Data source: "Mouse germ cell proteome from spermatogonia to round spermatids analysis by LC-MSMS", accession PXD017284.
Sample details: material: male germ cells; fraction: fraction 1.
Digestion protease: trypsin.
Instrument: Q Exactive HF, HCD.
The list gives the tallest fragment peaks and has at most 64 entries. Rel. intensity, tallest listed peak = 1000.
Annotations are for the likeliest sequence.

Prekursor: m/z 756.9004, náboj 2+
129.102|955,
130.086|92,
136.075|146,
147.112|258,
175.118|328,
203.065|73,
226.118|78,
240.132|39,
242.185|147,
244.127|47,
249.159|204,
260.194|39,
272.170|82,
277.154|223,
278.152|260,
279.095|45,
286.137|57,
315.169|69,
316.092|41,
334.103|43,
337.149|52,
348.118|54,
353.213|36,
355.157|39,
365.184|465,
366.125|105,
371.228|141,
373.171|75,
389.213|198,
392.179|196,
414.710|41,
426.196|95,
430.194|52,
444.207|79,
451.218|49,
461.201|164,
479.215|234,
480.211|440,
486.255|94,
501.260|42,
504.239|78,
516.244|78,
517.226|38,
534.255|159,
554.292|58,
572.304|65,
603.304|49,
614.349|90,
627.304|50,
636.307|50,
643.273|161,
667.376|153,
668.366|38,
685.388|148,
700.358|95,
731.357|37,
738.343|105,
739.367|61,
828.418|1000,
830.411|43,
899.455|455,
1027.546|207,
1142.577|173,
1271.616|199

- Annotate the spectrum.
  y1 +R = 175.12, y3 +VD = 389.21, y4 +D = 504.24, y5 +V = 603.30, y7 +PQ = 828.42, y7++ = 414.71, y8 +A = 899.46, y9 +K = 1027.55, y10 +D = 1142.58, y11 +E = 1271.62, y11++ = 636.31, y12++ +K = 700.36, b2 +LK = 242.19, b3 +E = 371.23, b4 +D = 486.26, b5 +K = 614.35, b6 +A = 685.39, y11-H2O++ = 627.30, b3-H2O = 353.21, b6-H2O = 667.38, b6-NH3 = 668.37, b10-NH3++ = 554.29, int PQ = 226.12, int DK = 244.13, int KED-H2O = 355.16, int KED = 373.17, int EDKA = 444.21

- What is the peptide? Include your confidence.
  LKEDKAPQVDVDR
Probability correct: 99%